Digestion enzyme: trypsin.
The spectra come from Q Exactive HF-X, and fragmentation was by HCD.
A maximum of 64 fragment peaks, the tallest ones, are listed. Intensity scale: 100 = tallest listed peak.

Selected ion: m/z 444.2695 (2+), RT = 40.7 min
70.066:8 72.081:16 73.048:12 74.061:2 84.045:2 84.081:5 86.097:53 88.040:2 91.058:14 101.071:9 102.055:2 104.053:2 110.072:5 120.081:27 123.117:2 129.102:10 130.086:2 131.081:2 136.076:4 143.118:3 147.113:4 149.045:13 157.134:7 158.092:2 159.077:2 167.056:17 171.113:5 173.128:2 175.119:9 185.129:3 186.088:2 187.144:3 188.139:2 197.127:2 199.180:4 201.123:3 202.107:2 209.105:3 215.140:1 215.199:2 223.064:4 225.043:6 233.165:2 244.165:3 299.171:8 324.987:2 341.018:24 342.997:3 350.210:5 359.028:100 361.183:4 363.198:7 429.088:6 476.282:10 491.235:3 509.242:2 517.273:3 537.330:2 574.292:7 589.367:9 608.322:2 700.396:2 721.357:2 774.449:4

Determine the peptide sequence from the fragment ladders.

Precursor m/z = 444.2695, charge = 2+, neutral mass = 886.524 Da.

Series: y; read from: C-terminus; start: water plus a proton (19.018):
y1 175.119: +156.101 = R
y3 363.198: +188.079 = a gap consistent with G + M, or S + T
y4 476.282: +113.084 = L/I
y5 589.367: +113.085 = L/I
y7 774.449: +185.082 = a gap consistent with A + N, or G + Q
Remaining mass between the last y ion and MH+: 113.08 = L/I

b series from the N-terminal end, starting value H+ (1.007):
b2 171.113: +170.106 = a gap consistent with A + V, or G + L/I
b3 299.171: +128.058 = Q

b 171.113 plus y 774.449 differs from the neutral mass plus two protons by 57.02 = G

That gives LGQLL[gap 188.079]R; these steps do not settle the rest. Each L may be isoleucine.

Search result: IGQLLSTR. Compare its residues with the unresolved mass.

Gap 188.079 -> ST (188.080)
The whole peptide comes to 886.524 Da, against 886.524 measured.

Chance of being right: 98%
Peak identities: {"74.061": "imm(T)", "84.045": "imm(Q-17)", "86.097": "imm(L/I)", "101.071": "imm(Q)", "143.118": "a2", "158.092": "y1-17", "171.113": "b2", "175.119": "y1", "299.171": "b3", "350.210": "y6-18(2+)", "363.198": "y3", "476.282": "y4", "589.367": "y5", "700.396": "y6-17", "774.449": "y7"}